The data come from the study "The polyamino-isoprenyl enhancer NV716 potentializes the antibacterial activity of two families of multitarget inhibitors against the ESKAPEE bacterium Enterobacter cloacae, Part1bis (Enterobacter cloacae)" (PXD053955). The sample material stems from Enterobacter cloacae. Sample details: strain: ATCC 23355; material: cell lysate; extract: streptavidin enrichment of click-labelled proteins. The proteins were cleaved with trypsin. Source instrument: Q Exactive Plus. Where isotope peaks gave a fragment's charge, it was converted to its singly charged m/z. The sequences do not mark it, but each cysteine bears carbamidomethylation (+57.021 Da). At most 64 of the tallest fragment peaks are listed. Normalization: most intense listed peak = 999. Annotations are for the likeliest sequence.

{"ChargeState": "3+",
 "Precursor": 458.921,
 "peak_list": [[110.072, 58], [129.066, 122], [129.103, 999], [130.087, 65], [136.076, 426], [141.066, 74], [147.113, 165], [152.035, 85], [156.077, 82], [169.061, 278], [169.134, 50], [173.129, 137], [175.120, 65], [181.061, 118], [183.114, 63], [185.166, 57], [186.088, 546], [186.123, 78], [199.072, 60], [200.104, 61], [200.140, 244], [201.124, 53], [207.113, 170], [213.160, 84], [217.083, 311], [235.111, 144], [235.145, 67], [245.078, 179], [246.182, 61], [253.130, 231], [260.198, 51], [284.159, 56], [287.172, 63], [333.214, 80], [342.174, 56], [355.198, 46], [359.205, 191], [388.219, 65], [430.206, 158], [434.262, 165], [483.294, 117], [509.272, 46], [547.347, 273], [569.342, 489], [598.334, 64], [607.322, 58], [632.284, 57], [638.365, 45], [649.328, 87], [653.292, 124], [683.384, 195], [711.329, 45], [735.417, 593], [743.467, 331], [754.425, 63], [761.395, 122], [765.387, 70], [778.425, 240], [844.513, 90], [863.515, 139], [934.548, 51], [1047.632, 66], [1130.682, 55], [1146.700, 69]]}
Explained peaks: y(1) at 147.113, y(2) at 246.182, y(3) at 333.214, y(4) at 434.262, y(5) at 547.347, y(7) at 743.467, y(8) at 844.513, y(11) at 1130.682, b(2) at 245.078, b(6) at 632.284, y(1)-H2O at 129.103, y(1)-NH3 at 130.087, b(7)-H2O at 711.329, a(2) at 217.083
ID: DETGKTPVLTSVK, 0.99
Modifications: none | Chemical formula: C59H103N15O22 | Theoretical neutral mass: 1373.7402 Da | Neutral mass: 1373.741 Da | Residues whose order the peaks leave open: D1-E2, T3-K5, P7-V8